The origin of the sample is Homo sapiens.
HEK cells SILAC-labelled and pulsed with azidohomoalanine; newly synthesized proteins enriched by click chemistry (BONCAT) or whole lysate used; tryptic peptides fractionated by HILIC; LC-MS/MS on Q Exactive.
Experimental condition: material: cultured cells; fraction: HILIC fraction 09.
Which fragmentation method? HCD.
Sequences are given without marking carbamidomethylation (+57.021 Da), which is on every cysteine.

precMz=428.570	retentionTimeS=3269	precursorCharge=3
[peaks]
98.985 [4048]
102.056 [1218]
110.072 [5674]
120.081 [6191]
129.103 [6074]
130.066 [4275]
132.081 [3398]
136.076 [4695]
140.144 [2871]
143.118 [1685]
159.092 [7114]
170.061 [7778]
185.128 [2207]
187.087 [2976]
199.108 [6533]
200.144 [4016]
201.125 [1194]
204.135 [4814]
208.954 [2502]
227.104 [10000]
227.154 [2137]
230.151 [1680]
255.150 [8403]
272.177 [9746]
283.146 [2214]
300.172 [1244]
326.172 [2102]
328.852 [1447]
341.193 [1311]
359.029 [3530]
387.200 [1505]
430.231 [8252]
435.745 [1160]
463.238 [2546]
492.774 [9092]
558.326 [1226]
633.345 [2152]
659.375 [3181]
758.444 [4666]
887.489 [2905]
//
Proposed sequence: WLPEVTKPEGK, probability 90%
Molecular formula: C60H94N14O17
Matched intensity: 39%
Backbone bonds with an ion: 7 of 10
From protein: Histone-binding protein RBBP7 (RBBP7, Q16576)
Location: 48-58
Measured neutral mass: 1282.688 Da
Residues whose order the peaks leave open: W1-L2, P8-E9, G10-K11
Assignments: Imm-E at 102.056; y1-H2O at 129.103; Imm-W at 159.092; y2 at 204.135; a2 at 272.177; b2 at 300.172; internal PEV at 326.172; y9^3+ at 328.852; y4 at 430.231; y9^2+ at 492.774; y5 at 558.326; y6 at 659.375; y7 at 758.444; y8 at 887.489